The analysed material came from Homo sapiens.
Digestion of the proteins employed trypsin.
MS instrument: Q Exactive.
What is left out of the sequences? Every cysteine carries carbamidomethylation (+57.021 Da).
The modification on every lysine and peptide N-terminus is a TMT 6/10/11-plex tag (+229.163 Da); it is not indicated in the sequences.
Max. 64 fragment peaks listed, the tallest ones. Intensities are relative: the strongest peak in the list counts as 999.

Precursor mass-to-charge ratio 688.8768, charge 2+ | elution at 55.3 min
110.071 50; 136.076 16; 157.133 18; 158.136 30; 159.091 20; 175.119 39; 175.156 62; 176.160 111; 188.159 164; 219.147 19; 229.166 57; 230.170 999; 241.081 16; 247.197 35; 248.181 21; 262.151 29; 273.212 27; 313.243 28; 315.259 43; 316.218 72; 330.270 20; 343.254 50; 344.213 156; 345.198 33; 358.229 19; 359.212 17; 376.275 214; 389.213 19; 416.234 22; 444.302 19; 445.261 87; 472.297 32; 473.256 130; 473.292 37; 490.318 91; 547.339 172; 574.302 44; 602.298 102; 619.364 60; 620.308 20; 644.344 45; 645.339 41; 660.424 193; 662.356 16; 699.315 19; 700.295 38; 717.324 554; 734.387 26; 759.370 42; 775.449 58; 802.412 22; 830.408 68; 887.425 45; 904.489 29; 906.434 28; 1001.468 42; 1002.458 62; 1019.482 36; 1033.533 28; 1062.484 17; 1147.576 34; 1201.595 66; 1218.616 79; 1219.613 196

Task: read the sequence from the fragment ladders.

The precursor's neutral mass is 1375.739 Da, given m/z 688.8768 and charge 2+.

Beginning at water plus a proton (19.018), read the y ions from the C-terminus:
y1 376.275: +357.257 = K(+229.16)
y2 490.318: +114.043 = N
y3 547.339: +57.021 = G
y4 660.424: +113.085 = L/I
y5 775.449: +115.025 = D
y6 904.489: +129.040 = E
y7 1033.533: +129.044 = E
From the end of the y ladder to the whole peptide (MH+): 343.21 = N with the terminal +229.16

Beginning at a proton (1.007), read the b ions from the N-terminus:
b1 344.213: +343.206 = N with the terminal +229.16
b2 473.256: +129.043 = E
b3 602.298: +129.042 = E
b4 717.324: +115.026 = D
b5 830.408: +113.084 = L/I
b6 887.425: +57.017 = G
b7 1001.468: +114.043 = N
Step from the final b ion to the whole peptide (MH+ - H2O): 357.27 = K(+229.16)

Matched peptide: NEEDIGNK. Calculated mass: 1375.735 Da. The steps do not tell L from I, so the letters chosen there are not shown by the ladders.

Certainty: high, 99%
Interpreted peaks: {"376.275": "y1 +K", "490.318": "y2 +N", "547.339": "y3 +G", "660.424": "y4 +I", "775.449": "y5 +D", "904.489": "y6 +E", "1033.533": "y7 +E", "344.213": "b1 +N", "473.256": "b2 +E", "602.298": "b3 +E", "717.324": "b4 +D", "830.408": "b5 +I", "887.425": "b6 +G", "1001.468": "b7 +N", "473.292": "y2-NH3", "699.315": "b4-H2O", "700.295": "b4-NH3", "316.218": "a1", "445.261": "a2", "574.302": "a3", "802.412": "a5", "230.170": "cleaved tag"}